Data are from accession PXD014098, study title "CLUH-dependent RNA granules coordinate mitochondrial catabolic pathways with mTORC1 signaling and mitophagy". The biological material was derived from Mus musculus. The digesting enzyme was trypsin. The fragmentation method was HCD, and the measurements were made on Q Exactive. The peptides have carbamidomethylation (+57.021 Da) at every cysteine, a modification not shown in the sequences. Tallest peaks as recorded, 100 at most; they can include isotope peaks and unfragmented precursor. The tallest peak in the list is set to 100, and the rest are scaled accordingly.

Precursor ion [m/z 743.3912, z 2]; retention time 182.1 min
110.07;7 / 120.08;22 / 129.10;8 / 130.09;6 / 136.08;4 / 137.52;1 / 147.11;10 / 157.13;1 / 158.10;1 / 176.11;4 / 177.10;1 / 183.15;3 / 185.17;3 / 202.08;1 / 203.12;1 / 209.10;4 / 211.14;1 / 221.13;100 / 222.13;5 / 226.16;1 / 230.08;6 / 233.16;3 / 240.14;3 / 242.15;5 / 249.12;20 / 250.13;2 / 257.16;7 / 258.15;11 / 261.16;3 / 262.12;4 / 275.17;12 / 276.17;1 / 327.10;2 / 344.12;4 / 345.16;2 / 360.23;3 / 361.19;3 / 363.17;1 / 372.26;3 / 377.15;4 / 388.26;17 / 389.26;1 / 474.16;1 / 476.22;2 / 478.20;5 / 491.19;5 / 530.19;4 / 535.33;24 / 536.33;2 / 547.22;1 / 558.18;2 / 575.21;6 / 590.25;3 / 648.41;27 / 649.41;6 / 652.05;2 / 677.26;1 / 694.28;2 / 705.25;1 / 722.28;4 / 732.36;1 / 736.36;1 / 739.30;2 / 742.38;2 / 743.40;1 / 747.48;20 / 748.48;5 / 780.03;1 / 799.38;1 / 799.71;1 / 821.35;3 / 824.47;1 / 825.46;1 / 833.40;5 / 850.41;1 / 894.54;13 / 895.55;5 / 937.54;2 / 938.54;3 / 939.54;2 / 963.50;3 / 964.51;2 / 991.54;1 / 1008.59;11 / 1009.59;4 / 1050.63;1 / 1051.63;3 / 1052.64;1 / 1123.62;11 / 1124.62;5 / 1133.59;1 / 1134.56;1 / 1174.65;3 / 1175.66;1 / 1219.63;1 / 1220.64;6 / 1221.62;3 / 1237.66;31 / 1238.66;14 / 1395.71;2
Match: TFNDNFVLFLQK (almost certain, 99%)
Calculated monoisotopic mass: 1484.7664 Da
Precursor error: +1.0 ppm
Share of listed intensity explained: 80%
Bond coverage: 10 of 11
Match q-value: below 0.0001
Protein match: Cytochrome P450 1A2 (Cyp1a2, P00186)
Location: 254-265
Species: Mus musculus
Annotated peaks: 120.08 is immonium F; 129.10 is y1-H2O; 130.09 is y1-NH3; 147.11 is y1; 202.08 is int ND-CO; 221.13 is a2; 222.13 is a2 M+1; 230.08 is int ND; 233.16 is int LF-CO; 242.15 is int LQ; 249.12 is b2; 250.13 is b2 M+1; 257.16 is y2-H2O; 258.15 is y2-NH3; 261.16 is int LF; 262.12 is int FN; 275.17 is y2; 276.17 is y2 M+1; 344.12 is int NDN; 345.16 is b3-H2O; 360.23 is int FVL; 361.19 is int NFV; 363.17 is b3; 377.15 is int FND; 388.26 is y3; 389.26 is y3 M+1; 476.22 is int DNFV; 478.20 is b4; 491.19 is int FNDN; 535.33 is y4; 536.33 is y4 M+1; 575.21 is b5-NH3; 648.41 is y5; 649.41 is y5 M+1; 722.28 is b6-NH3; 739.30 is b6; 747.48 is y6; 748.48 is y6 M+1; 821.35 is b7-NH3; 894.54 is y7; 895.55 is y7 M+1; 1008.59 is y8; 1123.62 is y9; 1124.62 is y9 M+1; 1220.64 is y10-NH3; 1237.66 is y10; 1238.66 is y10 M+1